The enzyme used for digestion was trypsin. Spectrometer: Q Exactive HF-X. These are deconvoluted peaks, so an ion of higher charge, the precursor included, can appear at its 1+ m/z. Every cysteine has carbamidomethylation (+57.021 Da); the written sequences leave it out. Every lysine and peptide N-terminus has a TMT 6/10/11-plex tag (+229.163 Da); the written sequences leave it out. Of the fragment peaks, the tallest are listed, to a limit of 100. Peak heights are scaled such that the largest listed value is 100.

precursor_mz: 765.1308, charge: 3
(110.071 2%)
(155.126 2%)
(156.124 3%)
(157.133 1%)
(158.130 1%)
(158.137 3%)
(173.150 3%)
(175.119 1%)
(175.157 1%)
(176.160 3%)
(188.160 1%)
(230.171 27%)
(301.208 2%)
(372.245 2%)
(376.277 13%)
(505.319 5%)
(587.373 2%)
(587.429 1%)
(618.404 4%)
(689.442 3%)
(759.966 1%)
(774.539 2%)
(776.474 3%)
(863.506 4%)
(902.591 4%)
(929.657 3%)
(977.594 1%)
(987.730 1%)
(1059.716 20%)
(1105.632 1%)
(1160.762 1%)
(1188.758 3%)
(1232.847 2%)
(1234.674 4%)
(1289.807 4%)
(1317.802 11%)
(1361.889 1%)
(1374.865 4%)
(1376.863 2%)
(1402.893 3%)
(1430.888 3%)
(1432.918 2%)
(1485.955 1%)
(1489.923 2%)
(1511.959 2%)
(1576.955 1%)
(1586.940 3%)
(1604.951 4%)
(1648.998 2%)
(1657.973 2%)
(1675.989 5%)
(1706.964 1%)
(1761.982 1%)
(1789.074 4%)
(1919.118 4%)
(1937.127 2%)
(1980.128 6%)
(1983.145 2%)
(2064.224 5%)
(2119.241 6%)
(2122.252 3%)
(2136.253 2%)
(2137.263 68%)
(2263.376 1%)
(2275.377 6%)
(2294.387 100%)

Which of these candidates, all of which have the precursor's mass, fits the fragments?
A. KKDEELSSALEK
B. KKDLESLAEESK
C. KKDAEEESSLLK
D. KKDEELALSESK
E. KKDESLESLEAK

Option A: KKDEELSSALEK.

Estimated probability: 0.99
Identified fragments: 230.171: intact tag; 1059.716: b3; 376.277: y1; 1317.802: b5; 505.319: y2; 1675.989: b9; 1604.951: b8; 863.506: y6; 1289.807: a5; 1234.674: y9; 1789.074: b10; 618.404: y3; 1188.758: b4; 776.474: y5; 1430.888: b6; 1586.940: b8-18; 689.442: y4; 1402.893: a6; 1657.973: b9-18; 1160.762: a4; 1576.955: a8; 587.429: b1; 1105.632: y8; 1706.964: y11